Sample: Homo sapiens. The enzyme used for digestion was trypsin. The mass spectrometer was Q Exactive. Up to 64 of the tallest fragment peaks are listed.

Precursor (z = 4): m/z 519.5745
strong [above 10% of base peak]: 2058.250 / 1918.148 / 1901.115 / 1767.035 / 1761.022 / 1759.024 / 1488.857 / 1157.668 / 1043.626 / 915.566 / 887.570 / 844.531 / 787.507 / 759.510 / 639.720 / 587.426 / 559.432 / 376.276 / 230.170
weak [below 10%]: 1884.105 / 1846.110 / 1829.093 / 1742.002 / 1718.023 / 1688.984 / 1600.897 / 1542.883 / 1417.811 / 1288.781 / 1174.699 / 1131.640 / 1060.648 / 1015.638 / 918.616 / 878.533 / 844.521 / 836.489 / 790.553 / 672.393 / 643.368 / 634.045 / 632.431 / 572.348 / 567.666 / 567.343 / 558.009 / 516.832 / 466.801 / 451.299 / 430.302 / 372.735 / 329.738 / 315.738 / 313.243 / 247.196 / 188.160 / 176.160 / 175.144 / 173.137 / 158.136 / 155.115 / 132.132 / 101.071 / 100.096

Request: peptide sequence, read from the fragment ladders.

The precursor, m/z 519.5745 with charge state 4+, has neutral mass 2074.269 Da.

y series, read from the C-terminus, beginning at water plus a proton (19.018):
y1 376.276: +357.258 = K(+229.16)
y3 790.553: +414.277 = maybe G + K(+229.16); order not shown
y4 918.616: +128.063 = Q
y? 1288.781: +370.165 = a gap of unknown composition
y? 1417.811: +129.030 = E
y? 1488.857: +71.046 = A
From the final y ion to the full peptide (MH+): 586.42 = K(+229.16) with the terminal +229.16

b ladder as read from the N-terminus, with a proton (1.007) as the base:
b1 587.426: +586.419 = K(+229.16) with the terminal +229.16
b3 787.507: +200.081 = maybe A + E; order not shown
b4 844.531: +57.024 = G
b5 915.566: +71.035 = A
b6 1043.626: +128.060 = Q
b7 1157.668: +114.042 = N

Putting the steps together: [TMT6plex]-K[TMT6plex]AEGAQNQ<414.277>K[TMT6plex]. This is not a full sequence.

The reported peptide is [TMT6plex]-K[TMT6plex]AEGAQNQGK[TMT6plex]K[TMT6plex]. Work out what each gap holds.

Gap 414.277 -> GK[TMT6plex] (414.279)
Whole peptide: calculated 2074.267 Da, measured 2074.269.

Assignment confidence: very high, 99%
Ions assigned:
101.071 → imm. Q
230.170 → tag ion
329.738 → b2++
376.276 → y1
451.299 → y4-NH3++
516.832 → y5++
559.432 → a1
567.343 → b10+++
572.348 → y6-NH3++
587.426 → b1
643.368 → b8++
759.510 → a3
787.507 → b3
790.553 → y3
844.531 → b4
887.570 → a5
915.566 → b5
918.616 → y4
1015.638 → y5-NH3
1043.626 → b6
1157.668 → b7
1288.781 → y8
1417.811 → y9
1488.857 → y10